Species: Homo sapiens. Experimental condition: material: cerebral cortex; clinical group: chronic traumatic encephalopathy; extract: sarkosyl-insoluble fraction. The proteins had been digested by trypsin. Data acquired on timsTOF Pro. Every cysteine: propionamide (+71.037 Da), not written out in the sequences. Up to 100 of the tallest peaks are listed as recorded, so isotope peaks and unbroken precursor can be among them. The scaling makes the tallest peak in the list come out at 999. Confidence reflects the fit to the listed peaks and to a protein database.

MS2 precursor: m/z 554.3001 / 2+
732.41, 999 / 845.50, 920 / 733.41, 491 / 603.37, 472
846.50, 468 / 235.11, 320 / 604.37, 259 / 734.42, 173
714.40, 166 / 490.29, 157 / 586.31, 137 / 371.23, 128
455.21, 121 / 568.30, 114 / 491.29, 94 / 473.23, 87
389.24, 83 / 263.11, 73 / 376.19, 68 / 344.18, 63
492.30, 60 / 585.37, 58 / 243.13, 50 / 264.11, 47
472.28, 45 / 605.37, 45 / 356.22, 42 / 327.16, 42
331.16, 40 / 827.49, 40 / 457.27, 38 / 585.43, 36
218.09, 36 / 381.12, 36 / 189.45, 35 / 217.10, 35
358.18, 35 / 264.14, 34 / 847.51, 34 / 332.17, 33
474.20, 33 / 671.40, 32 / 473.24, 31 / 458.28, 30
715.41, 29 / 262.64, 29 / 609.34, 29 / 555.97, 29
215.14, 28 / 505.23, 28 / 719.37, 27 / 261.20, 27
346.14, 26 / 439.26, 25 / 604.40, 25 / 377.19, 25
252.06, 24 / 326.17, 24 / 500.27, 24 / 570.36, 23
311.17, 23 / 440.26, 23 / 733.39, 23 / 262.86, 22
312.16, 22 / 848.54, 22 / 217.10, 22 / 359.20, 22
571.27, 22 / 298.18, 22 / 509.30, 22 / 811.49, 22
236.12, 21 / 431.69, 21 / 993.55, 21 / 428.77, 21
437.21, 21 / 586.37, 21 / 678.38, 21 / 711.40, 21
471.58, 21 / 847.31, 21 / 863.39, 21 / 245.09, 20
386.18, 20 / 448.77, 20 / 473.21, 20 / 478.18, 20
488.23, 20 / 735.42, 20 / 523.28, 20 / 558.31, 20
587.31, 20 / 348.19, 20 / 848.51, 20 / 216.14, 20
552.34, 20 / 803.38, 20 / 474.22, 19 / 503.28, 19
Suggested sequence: N(deam)FLELTELK
Certainty: 0.95
Error: -0.3 ppm
Explained intensity: 73%
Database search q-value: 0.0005
From protein: V-type proton ATPase 116 kDa subunit a 1 (ATP6V0A1, Q93050)
Protein positions: 121-129
Explained peaks: 215.14 int. LT, 235.11 a2, 245.09 b2-H2O, 263.11 b2, 348.19 a3, 356.22 int. LEL, 358.18 b3-H2O, 371.23 y3-H2O, 376.19 b3, 389.24 y3, 457.27 int. LELT, 472.28 y4-H2O, 473.23 int. ELTE, 490.29 y4, 491.29 y4 13C, 492.30 y4 13C2, 505.23 b4, 585.37 y5-H2O, 586.37 y5-H2O 13C, 603.37 y5, 604.37 y5 13C, 714.40 y6-H2O, 715.41 y6-H2O 13C, 719.37 b6, 732.41 y6, 733.41 y6 13C, 734.42 y6 13C2, 735.42 y6 13C3, 827.49 y7-H2O, 845.50 y7, 846.50 y7 13C, 847.51 y7 13C2, 848.51 y7 13C3